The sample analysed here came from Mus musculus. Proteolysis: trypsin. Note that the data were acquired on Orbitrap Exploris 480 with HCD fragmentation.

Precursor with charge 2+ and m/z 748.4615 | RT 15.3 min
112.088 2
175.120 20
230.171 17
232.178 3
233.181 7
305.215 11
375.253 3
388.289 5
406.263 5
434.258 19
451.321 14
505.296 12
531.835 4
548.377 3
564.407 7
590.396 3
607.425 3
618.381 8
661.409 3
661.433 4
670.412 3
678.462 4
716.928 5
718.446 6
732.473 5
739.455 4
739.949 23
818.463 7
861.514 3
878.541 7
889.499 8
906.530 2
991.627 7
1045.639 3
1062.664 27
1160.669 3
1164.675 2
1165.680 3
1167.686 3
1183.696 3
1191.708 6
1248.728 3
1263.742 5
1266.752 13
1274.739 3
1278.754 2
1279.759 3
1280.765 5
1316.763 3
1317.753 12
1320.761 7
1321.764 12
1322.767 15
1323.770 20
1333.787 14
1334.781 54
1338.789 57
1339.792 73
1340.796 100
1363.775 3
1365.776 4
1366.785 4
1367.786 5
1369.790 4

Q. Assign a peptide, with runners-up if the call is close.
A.
#1 (+304.21)-EALEAAK(+304.21)R [0.99]

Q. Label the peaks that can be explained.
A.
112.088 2 imm. R-NH3
175.120 20 y1
230.171 17 unknown
232.178 3 unknown
233.181 7 unknown
305.215 11 tag ion
375.253 3 y4^2
388.289 5 unknown
406.263 5 a1
434.258 19 b1
451.321 14 unknown
505.296 12 b2
531.835 4 y7^2
548.377 3 unknown
564.407 7 unknown
590.396 3 y2-NH3
607.425 3 y2
618.381 8 b3
661.409 3 b7^2
661.433 4 y3-NH3
670.412 3 unknown
678.462 4 y3
716.928 5 unknown
718.446 6 unknown
732.473 5 y4-NH3
739.455 4 precursor-H2O^2
739.949 23 precursor-NH3^2
818.463 7 b5
861.514 3 y5-NH3
878.541 7 y5
889.499 8 b6
906.530 2 unknown
991.627 7 y6
1045.639 3 y7-NH3
1062.664 27 y7
1160.669 3 unknown
1164.675 2 unknown
1165.680 3 unknown
1167.686 3 unknown
1183.696 3 unknown
1191.708 6 unknown
1248.728 3 unknown
1263.742 5 unknown
1266.752 13 unknown
1274.739 3 unknown
1278.754 2 unknown
1279.759 3 unknown
1280.765 5 unknown
1316.763 3 unknown
1317.753 12 unknown
1320.761 7 unknown
1321.764 12 unknown
1322.767 15 unknown
1323.770 20 unknown
1333.787 14 unknown
1334.781 54 unknown
1338.789 57 unknown
1339.792 73 unknown
1340.796 100 unknown
1363.775 3 unknown
1365.776 4 unknown
1366.785 4 unknown
1367.786 5 unknown
1369.790 4 unknown